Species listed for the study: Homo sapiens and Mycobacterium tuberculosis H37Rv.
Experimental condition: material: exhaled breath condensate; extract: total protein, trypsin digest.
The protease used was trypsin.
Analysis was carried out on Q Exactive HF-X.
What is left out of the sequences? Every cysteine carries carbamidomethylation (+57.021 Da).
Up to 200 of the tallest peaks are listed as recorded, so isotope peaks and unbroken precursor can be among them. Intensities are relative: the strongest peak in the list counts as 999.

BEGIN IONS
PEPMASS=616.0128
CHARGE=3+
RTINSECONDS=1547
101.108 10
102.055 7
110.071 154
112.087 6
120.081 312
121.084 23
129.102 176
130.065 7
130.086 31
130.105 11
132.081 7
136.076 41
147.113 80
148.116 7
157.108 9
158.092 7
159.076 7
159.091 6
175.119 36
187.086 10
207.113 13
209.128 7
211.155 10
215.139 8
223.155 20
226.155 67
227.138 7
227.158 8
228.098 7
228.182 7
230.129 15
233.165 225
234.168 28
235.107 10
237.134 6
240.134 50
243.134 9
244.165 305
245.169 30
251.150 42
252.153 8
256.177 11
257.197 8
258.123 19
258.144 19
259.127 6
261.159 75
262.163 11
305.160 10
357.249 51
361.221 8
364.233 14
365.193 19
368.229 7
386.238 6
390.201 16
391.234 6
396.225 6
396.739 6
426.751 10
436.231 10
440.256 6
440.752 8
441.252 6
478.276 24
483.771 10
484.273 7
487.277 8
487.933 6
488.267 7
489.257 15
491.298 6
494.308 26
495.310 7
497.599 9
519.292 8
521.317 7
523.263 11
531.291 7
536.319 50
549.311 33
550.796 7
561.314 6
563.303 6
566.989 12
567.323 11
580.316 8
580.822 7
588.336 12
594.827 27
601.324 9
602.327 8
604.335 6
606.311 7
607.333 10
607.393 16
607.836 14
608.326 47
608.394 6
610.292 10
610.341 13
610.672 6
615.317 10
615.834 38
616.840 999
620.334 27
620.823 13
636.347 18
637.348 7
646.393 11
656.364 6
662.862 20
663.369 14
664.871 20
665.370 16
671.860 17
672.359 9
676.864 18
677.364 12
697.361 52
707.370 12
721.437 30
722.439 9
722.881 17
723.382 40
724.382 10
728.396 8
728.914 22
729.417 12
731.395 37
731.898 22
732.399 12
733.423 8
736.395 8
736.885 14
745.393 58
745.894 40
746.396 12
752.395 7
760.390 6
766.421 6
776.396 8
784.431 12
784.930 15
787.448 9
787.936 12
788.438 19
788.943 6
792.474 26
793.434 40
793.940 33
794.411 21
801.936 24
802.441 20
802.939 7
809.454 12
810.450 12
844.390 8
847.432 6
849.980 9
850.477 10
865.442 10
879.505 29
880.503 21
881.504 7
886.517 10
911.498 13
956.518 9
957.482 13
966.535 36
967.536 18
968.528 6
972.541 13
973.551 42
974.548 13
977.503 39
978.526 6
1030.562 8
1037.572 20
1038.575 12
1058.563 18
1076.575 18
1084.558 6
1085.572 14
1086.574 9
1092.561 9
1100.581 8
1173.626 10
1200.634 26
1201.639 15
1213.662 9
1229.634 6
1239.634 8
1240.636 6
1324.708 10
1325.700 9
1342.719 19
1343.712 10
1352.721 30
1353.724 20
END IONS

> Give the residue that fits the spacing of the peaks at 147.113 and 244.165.
The peaks are 97.052 apart, matching proline (P) with residue mass 97.053.

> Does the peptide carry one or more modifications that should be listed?
Modifications to report: none.

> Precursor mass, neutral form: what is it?
1845.017 Da, from (m/z − 1.00728) × 3.

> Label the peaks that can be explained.
147.113 y1+ +K
244.165 y2+ +P
357.249 y3+ +L
494.308 y4+ +H
607.393 y5+ +L
721.437 y6+ +N
361.221 y6++
792.474 y7+ +A
396.739 y7++
879.505 y8+ +S
440.256 y8++
966.535 y9+ +S
483.771 y9++
1037.572 y10+ +A
519.292 y10++
1200.634 y11+ +Y
664.871 y12++ +K
728.914 y13++ +K
793.434 y14++ +E
849.980 y15++ +L
566.989 y15+++
261.159 b2+ +FL
390.201 b3+ +E
646.393 b5+ +KK
809.454 b6+ +Y
440.752 b7++ +A
563.303 b10++ +SSA
1239.634 b11+ +N
1352.721 b12+ +L
676.864 b12++
745.393 b13++ +H
801.936 b14++ +L
129.102 y1-H2O+
130.086 y1-NH3+
226.155 y2-H2O+
227.138 y2-NH3+
784.431 y14-H2O++
784.930 y14-NH3++
396.225 b6-H2O++
736.395 b13-H2O++
736.885 b13-NH3++
233.165 a2+
610.341 precursor-NH3+++
159.076 AS internal
207.113 YA-CO internal
215.139 LE-CO internal
223.155 LH-CO internal
235.107 YA internal
240.134 EK-H2O internal
243.134 LE internal
251.150 LH internal
257.197 KK internal
258.144 EK internal
364.233 LHL internal
365.193 NLH internal
368.229 EKK-H2O internal
386.238 EKK internal
436.231 ANLH internal
478.276 NLHL internal
491.298 KKYA internal
101.108 K immonium
102.055 E immonium
110.071 H immonium
120.081 F immonium
136.076 Y immonium
121.084 F immonium isotope
130.105 y1-H2O+ isotope
148.116 y1+ isotope
227.158 y2-H2O+ isotope
234.168 a2+ isotope
245.169 y2+ isotope
252.153 LH internal isotope
262.163 b2+ isotope
441.252 b7++ isotope
484.273 y9++ isotope
495.310 y4+ isotope
567.323 y15+++ isotope
608.394 y5+ isotope
610.672 precursor-NH3+++ isotope
665.370 y12++ isotope
677.364 b12++ isotope
722.439 y6+ isotope
729.417 y13++ isotope
745.894 b13++ isotope
746.396 b13++ 2nd isotope
793.940 y14++ isotope
802.441 b14++ isotope
802.939 b14++ 2nd isotope
850.477 y15++ isotope
880.503 y8+ isotope
881.504 y8+ 2nd isotope
967.536 y9+ isotope
1038.575 y10+ isotope
1201.639 y11+ isotope
1240.636 b11+ isotope
1353.724 b12+ isotope

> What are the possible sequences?
FLEKKYASSANLHLPK
Confidence in the match: 0.99
Likely also present: RVPQTDLTFR, 2+, precursor 616.84. Ions: y1+ 175.119, b2+ 256.177, y4+ 536.319, b6+ 697.361, y6+ 752.395, b7+ 810.450, b8+ 911.498, y8+ 977.503, b9+ 1058.563, y9+ 1076.575